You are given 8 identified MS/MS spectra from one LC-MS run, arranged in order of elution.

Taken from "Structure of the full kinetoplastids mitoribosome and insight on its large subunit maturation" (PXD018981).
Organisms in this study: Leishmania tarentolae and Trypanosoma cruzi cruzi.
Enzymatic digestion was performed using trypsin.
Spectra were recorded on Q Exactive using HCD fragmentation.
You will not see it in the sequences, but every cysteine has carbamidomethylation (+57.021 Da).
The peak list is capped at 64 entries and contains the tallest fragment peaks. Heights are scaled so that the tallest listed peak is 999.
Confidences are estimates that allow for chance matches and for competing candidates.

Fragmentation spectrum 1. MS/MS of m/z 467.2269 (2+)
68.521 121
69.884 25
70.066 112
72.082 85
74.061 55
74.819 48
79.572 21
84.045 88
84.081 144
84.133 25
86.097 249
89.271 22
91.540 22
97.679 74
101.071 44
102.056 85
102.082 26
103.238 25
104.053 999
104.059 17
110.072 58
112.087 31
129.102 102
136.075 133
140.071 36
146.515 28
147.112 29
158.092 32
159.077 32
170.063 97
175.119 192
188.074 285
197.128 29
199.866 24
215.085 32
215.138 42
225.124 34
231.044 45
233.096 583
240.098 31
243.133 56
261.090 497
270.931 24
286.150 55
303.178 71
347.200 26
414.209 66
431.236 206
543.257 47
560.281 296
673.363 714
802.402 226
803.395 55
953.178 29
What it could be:
1. MELEQQR, high
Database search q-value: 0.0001
Source protein: Uncharacterized protein (LtaPh_1405600, A0A640KBY1)
Residues: 41-47
Species: Leishmania tarentolae
Annotated peaks: 84.045 immonium E-H2O, 86.097 immonium L/I, 101.071 immonium Q, 102.056 immonium E, 104.053 immonium M, 112.087 immonium R-NH3, 158.092 y1-NH3+, 175.119 y1+, 215.138 int EL-CO, 225.124 int EL-H2O, 233.096 a2+, 243.133 int EL, 261.090 b2+, 286.150 y2-NH3+, 303.178 y2+, 414.209 y3-NH3+, 431.236 y3+, 543.257 y4-NH3+, 560.281 y4+, 673.363 y5+, 802.402 y6+

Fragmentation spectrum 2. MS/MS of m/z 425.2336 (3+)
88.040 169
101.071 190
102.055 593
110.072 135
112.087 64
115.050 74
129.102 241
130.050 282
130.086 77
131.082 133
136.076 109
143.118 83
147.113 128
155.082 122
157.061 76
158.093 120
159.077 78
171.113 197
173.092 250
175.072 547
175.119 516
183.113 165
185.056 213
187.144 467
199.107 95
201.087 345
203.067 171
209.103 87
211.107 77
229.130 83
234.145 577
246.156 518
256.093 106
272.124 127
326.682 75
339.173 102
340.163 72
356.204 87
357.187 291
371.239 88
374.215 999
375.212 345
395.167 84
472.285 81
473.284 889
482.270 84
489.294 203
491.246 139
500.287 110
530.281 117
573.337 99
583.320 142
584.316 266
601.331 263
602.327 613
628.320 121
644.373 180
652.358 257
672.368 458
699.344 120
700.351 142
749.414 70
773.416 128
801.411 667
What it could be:
1. TLRETAEVQAR, high
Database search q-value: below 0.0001
Source protein: Translation initiation factor IF-2, chloroplastic (LtaPh_2211900, A0A640KHR1)
Residues: 807-817
Species: Leishmania tarentolae
Annotated peaks: 101.071 immonium Q, 102.055 immonium E, 112.087 immonium R-NH3, 155.082 int TA-H2O, 158.093 y1-NH3+, 173.092 int TA, 175.119 y1+, 187.144 a2+, 201.087 int AE, 229.130 y2-NH3+, 246.156 y2+, 356.204 y3-H2O+, 357.187 y3-NH3+, 371.239 b3+, 374.215 y3+, 472.285 a4+, 473.284 y4+, 482.270 b4-H2O+, 500.287 b4+, 530.281 y9++, 573.337 a5+, 583.320 b5-H2O+, 584.316 y5-H2O+, 601.331 b5+, 602.327 y5+, 644.373 a6+, 672.368 b6+, 773.416 a7+, 801.411 b7+

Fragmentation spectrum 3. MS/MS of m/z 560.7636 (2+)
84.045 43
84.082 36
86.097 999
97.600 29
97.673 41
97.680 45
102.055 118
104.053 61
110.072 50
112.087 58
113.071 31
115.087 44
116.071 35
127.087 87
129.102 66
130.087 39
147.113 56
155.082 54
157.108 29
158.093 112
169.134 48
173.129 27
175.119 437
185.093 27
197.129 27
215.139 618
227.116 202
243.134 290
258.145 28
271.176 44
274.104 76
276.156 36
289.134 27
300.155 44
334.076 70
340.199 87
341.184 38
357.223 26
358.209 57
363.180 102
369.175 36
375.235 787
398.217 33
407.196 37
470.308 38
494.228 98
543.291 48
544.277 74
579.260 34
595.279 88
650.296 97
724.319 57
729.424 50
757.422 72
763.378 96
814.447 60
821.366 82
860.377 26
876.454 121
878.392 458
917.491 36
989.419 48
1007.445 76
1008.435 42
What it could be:
1. LEGPETSMEK, high
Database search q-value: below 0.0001
Source protein: Uncharacterized protein (LtaPh_1513400, A0A640KIL4)
Residues: 83-92
Species: Leishmania tarentolae
Annotated peaks: 84.045 immonium E-H2O, 84.082 immonium K-NH3, 86.097 immonium L/I, 102.055 immonium E, 104.053 immonium M, 127.087 int GP-CO, 129.102 y1-H2O+, 130.087 y1-NH3+, 147.113 y1+, 155.082 int GP, 215.139 a2+, 243.134 b2+, 258.145 y2-H2O+, 276.156 y2+, 289.134 y5-H2O++, 300.155 b3+, 407.196 y3+, 494.228 y4+, 595.279 y5+, 724.319 y6+, 821.366 y7+, 860.377 y8-H2O+, 878.392 y8+, 989.419 y9-H2O+, 1007.445 y9+
Likely interfering peptide: SRLLASEGMR/2 at m/z 560.30, with 175.119 y1+, 357.223 b3+, 363.180 y3+, 470.308 b4+, 579.260 y5+, 650.296 y6+, 757.422 b7+, 763.378 y7+, 814.447 b8+

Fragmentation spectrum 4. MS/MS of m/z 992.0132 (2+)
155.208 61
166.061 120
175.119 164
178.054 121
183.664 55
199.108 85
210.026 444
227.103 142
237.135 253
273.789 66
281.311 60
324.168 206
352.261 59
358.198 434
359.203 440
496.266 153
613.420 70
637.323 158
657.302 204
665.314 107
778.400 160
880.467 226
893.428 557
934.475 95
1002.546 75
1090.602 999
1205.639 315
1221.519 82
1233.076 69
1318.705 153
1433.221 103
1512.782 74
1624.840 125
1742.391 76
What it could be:
1. VHSFGHLDPLPSSLHPSR, high
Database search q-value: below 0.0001
Source protein: Uncharacterized protein (LtaPh_1708400, A0A640KF08)
Residues: 372-389
Species: Leishmania tarentolae
Annotated peaks: 175.119 y1+, 237.135 b2+, 324.168 b3+, 359.203 y3+, 496.266 y4+, 637.323 a6+, 665.314 b6+, 778.400 b7+, 880.467 y8+, 893.428 b8+, 1090.602 y10+, 1205.639 y11+, 1318.705 y12+, 1512.782 y14+, 1624.840 b15+

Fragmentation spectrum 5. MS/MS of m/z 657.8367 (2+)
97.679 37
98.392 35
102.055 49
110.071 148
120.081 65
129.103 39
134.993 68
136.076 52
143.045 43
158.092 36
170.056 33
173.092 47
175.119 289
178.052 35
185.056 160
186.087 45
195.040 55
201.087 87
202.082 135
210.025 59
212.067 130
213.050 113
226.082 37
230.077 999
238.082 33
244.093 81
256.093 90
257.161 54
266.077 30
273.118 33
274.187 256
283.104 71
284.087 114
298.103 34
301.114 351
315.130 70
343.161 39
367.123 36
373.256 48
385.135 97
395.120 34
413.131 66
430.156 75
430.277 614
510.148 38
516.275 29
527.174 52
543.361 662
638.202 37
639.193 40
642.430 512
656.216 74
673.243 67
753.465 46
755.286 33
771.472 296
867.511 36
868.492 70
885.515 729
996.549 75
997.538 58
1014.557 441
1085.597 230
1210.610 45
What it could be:
1. DNAENEVLGVVR, high
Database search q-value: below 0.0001
Source protein: Uncharacterized protein (LtaPh_3021500, A0A640KTF1)
Residues: 82-93
Species: Leishmania tarentolae
Annotated peaks: 102.055 immonium E, 158.092 y1-NH3+, 173.092 int AE-CO, 175.119 y1+, 186.087 int NA, 201.087 int AE, 202.082 a2+, 212.067 b2-H2O+, 213.050 b2-NH3+, 226.082 int EN-H2O, 230.077 b2+, 244.093 int EN, 257.161 y2-NH3+, 273.118 a3+, 274.187 y2+, 283.104 b3-H2O+, 284.087 b3-NH3+, 301.114 b3+, 315.130 int NAE, 343.161 int NEV, 373.256 y3+, 413.131 b4-NH3+, 430.156 b4+, 430.277 y4+, 527.174 b5-NH3+, 543.361 y5+, 642.430 y6+, 656.216 b6-NH3+, 673.243 b6+, 753.465 y7-H2O+, 755.286 b7-NH3+, 771.472 y7+, 867.511 y8-H2O+, 868.492 y8-NH3+, 885.515 y8+, 996.549 y9-H2O+, 997.538 y9-NH3+, 1014.557 y9+, 1085.597 y10+

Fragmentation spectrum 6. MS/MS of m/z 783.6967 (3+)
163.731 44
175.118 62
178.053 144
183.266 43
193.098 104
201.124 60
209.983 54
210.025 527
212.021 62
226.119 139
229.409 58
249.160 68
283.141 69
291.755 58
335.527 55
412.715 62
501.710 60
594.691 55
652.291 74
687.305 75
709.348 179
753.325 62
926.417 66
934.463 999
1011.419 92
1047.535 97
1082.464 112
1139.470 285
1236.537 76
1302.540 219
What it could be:
1. HVDWNTEEAGYLPQGFEQTK, fairly high
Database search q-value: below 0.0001
Source protein: Uncharacterized protein (LtaPh_2610300, A0A640KJQ9)
Residues: 176-195
Species: Leishmania tarentolae
Annotated peaks: 226.119 int PQ, 283.141 int PQG, 652.291 b5+, 687.305 int PQGFEQ, 709.348 y6+, 753.325 b6+, 934.463 y8+, 1011.419 b8+, 1047.535 y9+, 1082.464 b9+, 1139.470 b10+, 1302.540 b11+

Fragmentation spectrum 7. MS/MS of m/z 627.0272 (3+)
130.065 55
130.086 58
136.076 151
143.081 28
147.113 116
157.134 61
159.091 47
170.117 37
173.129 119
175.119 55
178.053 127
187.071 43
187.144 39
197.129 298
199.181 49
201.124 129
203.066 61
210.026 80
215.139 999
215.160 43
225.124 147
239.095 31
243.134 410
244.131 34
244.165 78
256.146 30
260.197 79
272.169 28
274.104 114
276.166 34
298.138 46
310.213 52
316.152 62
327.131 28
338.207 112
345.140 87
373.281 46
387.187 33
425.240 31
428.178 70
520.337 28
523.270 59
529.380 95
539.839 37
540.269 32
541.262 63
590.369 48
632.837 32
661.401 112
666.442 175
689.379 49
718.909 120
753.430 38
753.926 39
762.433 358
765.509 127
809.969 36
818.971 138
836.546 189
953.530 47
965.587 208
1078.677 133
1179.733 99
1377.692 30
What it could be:
1. ELLSDAATLEAVHRLLK, high
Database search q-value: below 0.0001
Source protein: Uncharacterized protein (LtaPh_2706400, A0A640KK59)
Residues: 502-518
Species: Leishmania tarentolae
Annotated peaks: 130.086 y1-NH3+, 143.081 int AA, 147.113 y1+, 173.129 int LS-CO, 187.071 int DA, 187.144 y3++, 201.124 int LS, 203.066 int SD, 215.139 a2+, 225.124 b2-H2O+, 243.134 b2+, 244.131 int AAT, 260.197 y2+, 274.104 int SDA, 298.138 int LSD-H2O, 316.152 int LSD, 338.207 b3-H2O+, 345.140 int SDAA, 373.281 y3+, 387.187 int LSDA, 425.240 b4-H2O+, 520.337 int HRLL, 529.380 y4+, 539.839 y9++, 540.269 b5-H2O+, 590.369 y10++, 661.401 y12++, 666.442 y5+, 718.909 y13++, 753.430 y14-H2O++, 753.926 y14-NH3++, 762.433 y14++, 765.509 y6+, 809.969 y15-H2O++, 818.971 y15++, 836.546 y7+, 965.587 y8+, 1078.677 y9+, 1179.733 y10+

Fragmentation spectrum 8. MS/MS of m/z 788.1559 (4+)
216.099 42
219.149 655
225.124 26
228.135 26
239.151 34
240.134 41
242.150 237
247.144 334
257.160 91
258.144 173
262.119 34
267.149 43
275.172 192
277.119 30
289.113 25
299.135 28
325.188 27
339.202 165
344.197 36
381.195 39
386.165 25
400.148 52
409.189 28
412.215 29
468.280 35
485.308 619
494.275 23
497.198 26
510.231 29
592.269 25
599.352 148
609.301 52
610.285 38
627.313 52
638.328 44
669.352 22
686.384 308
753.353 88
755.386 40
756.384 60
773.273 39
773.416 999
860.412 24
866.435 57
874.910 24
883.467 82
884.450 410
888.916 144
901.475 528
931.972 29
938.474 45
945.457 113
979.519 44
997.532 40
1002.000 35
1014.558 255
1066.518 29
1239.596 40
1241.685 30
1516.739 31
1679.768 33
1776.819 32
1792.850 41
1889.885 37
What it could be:
1. FVPPWEKDGKTAEEFFGGILQSSNPIQK, fairly high
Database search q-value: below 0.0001
Source protein: Uncharacterized protein (LtaPh_3543600, A0A640KT76)
Residues: 22-49
Species: Leishmania tarentolae
Annotated peaks: 216.099 int QS, 219.149 a2+, 228.135 int GGI, 242.150 int LQ, 247.144 b2+, 257.160 y2-H2O+, 258.144 y2-NH3+, 262.119 int FGG, 275.172 y2+, 277.119 int EF, 289.113 int SSN, 299.135 int SNP, 325.188 int NPI, 339.202 int PIQ, 344.197 b3+, 381.195 int PPW, 386.165 int SSNP, 409.189 int FFGG, 468.280 y4-NH3+, 485.308 y4+, 510.231 int PPWE, 599.352 y5+, 638.328 int PPWEK, 669.352 y6-NH3+, 686.384 y6+, 753.353 int PPWEKD, 773.416 y7+, 883.467 y8-H2O+, 901.475 y8+, 997.532 y9-NH3+, 1014.558 y9+, 1241.685 y12+